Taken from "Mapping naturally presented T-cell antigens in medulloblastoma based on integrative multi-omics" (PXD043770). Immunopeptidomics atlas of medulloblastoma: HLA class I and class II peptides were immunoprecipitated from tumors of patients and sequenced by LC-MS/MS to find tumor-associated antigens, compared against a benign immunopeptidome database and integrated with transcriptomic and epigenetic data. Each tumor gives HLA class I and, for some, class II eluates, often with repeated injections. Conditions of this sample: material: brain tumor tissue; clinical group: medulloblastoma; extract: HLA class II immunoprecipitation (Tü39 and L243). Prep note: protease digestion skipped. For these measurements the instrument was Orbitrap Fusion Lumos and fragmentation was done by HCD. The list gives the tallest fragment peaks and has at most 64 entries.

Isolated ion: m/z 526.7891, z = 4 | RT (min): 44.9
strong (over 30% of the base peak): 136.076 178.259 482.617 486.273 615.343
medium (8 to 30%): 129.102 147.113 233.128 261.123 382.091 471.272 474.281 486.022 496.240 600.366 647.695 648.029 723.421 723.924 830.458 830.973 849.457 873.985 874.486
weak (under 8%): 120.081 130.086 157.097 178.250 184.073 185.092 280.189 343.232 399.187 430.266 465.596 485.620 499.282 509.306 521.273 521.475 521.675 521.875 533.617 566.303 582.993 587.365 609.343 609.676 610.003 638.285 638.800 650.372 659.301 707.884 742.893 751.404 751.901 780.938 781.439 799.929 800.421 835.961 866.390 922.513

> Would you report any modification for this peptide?
Negative.

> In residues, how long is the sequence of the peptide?
18 residues long.

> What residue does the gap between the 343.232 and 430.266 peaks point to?
The spacing of 87.034 matches serine (S), whose residue mass is 87.032.

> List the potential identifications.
{"YPPSVDWRKKGNFVSPVK": "99%"}

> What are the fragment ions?
147.113 = y1 +K; 343.232 = y3 +PV; 430.266 = y4 +S; 723.421 = y12^2+; 482.617 = y12^3+; 780.938 = y13^2+ +D; 873.985 = y15^2+ +SV; 582.993 = y15^3+; 922.513 = y16^2+ +P; 615.343 = y16^3+; 647.695 = y17^3+ +P; 486.022 = y17^4+; 261.123 = b2 +YP; 659.301 = b6; 129.102 = y1-H2O; 130.086 = y1-NH3; 233.128 = a2; 157.097 = PS-CO internal; 185.092 = PS internal; 399.187 = PSVD internal; 496.240 = PPSVD internal; 120.081 = imm. F; 136.076 = imm. Y; 486.273 = y17^4+ isotope; 648.029 = y17^3+ isotope; 723.924 = y12^2+ isotope; 781.439 = y13^2+ isotope; 874.486 = y15^2+ isotope